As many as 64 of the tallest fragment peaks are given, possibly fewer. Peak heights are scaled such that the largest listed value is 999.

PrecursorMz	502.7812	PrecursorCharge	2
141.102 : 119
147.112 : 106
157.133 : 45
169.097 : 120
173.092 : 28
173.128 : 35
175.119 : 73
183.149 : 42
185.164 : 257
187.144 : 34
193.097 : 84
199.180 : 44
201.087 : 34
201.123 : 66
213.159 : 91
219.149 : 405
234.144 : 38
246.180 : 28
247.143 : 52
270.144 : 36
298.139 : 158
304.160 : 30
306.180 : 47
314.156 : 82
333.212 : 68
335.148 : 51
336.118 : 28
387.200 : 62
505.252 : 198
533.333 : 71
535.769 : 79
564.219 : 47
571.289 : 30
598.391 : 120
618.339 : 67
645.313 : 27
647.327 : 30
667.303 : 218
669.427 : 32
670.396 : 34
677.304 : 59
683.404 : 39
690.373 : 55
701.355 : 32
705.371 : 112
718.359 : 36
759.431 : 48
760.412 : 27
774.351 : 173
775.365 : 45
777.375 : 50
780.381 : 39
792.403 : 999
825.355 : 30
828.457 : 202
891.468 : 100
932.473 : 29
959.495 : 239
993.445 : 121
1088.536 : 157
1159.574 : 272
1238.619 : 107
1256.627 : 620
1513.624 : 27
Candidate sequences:
* IVSSIGLC[Carbamidomethyl]R, 0.99
PTMs: carbamidomethylation on C8
Formula: C42H77N13O13S
Calculated monoisotopic mass: 1003.5485 Da
Explained intensity: 29%
Cleavages seen: 7 of 8
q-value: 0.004
Source protein: Nephronectin (NPNT, Q6UXI9)
Residues: 29-37
Peptide ends: one end was not made by the enzyme
Residues whose order the peaks leave open: G6-L7
Labelled peaks: 175.12 y1 | 185.16 a2 | 213.16 b2 | 335.15 y2 | 505.25 y4 | 618.34 y5 | 705.37 y6 | 792.40 y7 | 891.47 y8

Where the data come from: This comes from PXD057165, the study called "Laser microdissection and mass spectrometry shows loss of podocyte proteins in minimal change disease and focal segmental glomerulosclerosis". Species: Homo sapiens. Sample conditions: material: kidney glomeruli (laser-microdissected, FFPE biopsy); clinical group: membranous nephropathy. Protease for the digest: trypsin. What were the spectra measured on? Q Exactive.